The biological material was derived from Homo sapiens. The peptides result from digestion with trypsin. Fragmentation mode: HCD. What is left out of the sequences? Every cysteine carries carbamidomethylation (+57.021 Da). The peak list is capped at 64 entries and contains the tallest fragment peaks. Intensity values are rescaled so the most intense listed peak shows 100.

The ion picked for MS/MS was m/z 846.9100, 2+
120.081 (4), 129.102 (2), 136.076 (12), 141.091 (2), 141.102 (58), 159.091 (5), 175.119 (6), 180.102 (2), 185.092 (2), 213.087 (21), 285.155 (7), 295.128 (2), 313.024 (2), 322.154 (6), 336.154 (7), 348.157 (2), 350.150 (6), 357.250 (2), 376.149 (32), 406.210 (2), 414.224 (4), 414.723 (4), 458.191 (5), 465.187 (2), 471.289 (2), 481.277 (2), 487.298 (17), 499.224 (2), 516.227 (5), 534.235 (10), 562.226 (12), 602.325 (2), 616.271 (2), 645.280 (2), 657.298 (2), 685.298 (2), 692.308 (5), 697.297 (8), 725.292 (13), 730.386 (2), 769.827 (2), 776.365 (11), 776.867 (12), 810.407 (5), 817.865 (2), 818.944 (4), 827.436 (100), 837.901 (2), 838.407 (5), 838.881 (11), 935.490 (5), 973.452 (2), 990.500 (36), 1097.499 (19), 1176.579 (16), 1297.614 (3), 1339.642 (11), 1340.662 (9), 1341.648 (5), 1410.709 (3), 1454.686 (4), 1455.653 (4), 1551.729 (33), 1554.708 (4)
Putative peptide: (ac)-VPDYWYPQDLQAR, probability 90%
Mods: acetylation on the N-terminus; Formula: C79H109N19O23; Calculated monoisotopic mass: 1691.7944 Da; Precursor error: +6.5 ppm; Share of listed intensity explained: 64%; Cleavages seen: 9 of 12; From protein: Glutathione S-transferase theta-1 (GSTT1, P30711); Protein positions: 80-92; Protein's organism: Homo sapiens; Order not fixed by the main ion series: P2-D3, L10-A12
Labelled peaks:
120.081 4 unassigned
129.102 2 unassigned
136.076 12 immonium Y
141.091 2 unassigned
141.102 58 unassigned
159.091 5 immonium W
175.119 6 y1
180.102 2 unassigned
185.092 2 int(PD-CO)
213.087 21 int(PD)
285.155 7 unassigned
295.128 2 unassigned
313.024 2 unassigned
322.154 6 int(YW-CO)
336.154 7 b3-H2O
348.157 2 unassigned
350.150 6 int(YW)
357.250 2 unassigned
376.149 32 int(PDY)
406.210 2 unassigned
414.224 4 y7²⁺
414.723 4 unassigned
458.191 5 unassigned
465.187 2 unassigned
471.289 2 unassigned
481.277 2 unassigned
487.298 17 y4
499.224 2 b4-H2O
516.227 5 unassigned
534.235 10 unassigned
562.226 12 int(PDYW)
602.325 2 y5
616.271 2 unassigned
645.280 2 unassigned
657.298 2 unassigned
685.298 2 b5-H2O
692.308 5 unassigned
697.297 8 unassigned
725.292 13 int(PDYWY)
730.386 2 y6
769.827 2 unassigned
776.365 11 y12²⁺
776.867 12 y12²⁺ iso1
810.407 5 y7-NH3
817.865 2 unassigned
818.944 4 unassigned
827.436 100 y7
837.901 2 p-H2O²⁺
838.407 5 unassigned
838.881 11 unassigned
935.490 5 unassigned
973.452 2 unassigned
990.500 36 y8
1097.499 19 unassigned
1176.579 16 y9
1297.614 3 unassigned
1339.642 11 y10
1340.662 9 unassigned
1341.648 5 unassigned
1410.709 3 unassigned
1454.686 4 unassigned
1455.653 4 unassigned
1551.729 33 y12
1554.708 4 unassigned